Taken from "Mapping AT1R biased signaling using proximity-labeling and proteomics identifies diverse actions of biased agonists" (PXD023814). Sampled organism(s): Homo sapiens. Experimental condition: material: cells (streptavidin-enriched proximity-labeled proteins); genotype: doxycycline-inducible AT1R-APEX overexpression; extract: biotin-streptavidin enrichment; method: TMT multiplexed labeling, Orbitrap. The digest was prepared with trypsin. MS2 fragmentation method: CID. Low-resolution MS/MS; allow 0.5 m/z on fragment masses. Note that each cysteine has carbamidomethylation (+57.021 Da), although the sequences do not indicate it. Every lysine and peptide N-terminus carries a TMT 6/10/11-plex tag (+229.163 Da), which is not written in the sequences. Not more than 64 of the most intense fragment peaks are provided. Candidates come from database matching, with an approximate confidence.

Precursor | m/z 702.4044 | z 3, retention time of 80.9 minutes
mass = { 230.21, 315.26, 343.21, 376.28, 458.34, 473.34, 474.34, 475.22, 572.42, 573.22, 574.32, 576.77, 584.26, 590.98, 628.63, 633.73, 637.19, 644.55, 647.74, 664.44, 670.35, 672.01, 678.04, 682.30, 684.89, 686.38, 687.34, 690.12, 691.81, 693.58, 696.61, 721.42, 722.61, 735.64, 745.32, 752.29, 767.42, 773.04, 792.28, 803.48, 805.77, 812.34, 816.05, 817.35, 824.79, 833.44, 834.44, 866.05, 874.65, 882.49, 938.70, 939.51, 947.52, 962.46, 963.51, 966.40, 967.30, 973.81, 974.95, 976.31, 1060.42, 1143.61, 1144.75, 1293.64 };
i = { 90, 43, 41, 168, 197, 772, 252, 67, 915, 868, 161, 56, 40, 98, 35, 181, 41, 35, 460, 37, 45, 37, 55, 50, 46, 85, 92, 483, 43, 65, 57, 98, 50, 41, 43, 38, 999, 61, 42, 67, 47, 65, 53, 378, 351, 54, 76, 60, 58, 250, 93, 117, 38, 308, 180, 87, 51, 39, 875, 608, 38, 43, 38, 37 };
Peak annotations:
y_11++: 767.42
y_8++: 572.42
y_2: 473.34
b_12++: 817.35
y_12++: 824.79
b_6: 962.46
y_2 iso1: 474.34
b_2: 458.34
b_6 iso1: 963.51
y_1: 376.28
y_4: 721.42
b_4: 686.38
y_5: 834.44
b_5: 833.44
y_4 iso1: 722.61
y_8: 1143.61
a_1: 315.26
b_1: 343.21
y_6: 947.52
y_8 iso1: 1144.75
Candidates, best first:
1. LDDIFEPVLIPEPK, carrying a sodium ion in place of a proton (+21.982 Da) at an undetermined site, 90%
Protein: Cytoskeleton-associated protein 5 (CKAP5, Q14008)
Location: 1510-1523
Species: Homo sapiens
Neutral mass: 2104.191 Da